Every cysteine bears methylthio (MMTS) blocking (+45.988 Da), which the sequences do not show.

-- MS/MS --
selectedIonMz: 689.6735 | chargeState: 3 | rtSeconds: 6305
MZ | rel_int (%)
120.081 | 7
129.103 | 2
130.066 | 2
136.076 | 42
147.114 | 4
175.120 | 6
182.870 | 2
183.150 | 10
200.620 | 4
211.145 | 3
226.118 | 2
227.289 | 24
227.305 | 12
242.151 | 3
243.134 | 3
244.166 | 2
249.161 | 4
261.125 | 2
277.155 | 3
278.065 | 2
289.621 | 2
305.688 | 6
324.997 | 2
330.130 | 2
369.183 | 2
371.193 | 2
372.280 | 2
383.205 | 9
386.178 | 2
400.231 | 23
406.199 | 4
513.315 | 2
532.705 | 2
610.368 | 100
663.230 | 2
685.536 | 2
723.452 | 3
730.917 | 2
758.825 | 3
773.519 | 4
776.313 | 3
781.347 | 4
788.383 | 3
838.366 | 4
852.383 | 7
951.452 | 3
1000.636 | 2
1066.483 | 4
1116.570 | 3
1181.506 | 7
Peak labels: 136.076 imm Y, 175.120 y1, 183.150 int(IP-CO), 200.620 y3²⁺, 211.145 int(IP), 226.118 int(PQ), 243.134 int(EL), 249.161 a2, 277.155 b2, 305.688 y5²⁺, 330.130 int(VDD), 383.205 y3-NH3, 400.231 y3, 406.199 b3, 513.315 y4, 610.368 y5, 723.452 y6, 781.347 b6, 788.383 b7-CH4SO, 852.383 b7, 951.452 b8, 1066.483 b9, 1116.570 y9, 1181.506 b10
Candidate sequences: {"IYELM[Oxidation]DAVDDYIPIPQR": 0.99}
Mods: oxidation on M5 | Molecular formula: C93H143N21O30S | Theoretical neutral mass: 2066.0030 Da | Mass error: -2.1 ppm | Intensity explained: 72%

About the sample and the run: Source species: Arabidopsis thaliana. The protein sample was treated with trypsin for digestion. Peptides were fragmented with HCD and the spectra were recorded on Orbitrap Exploris 480.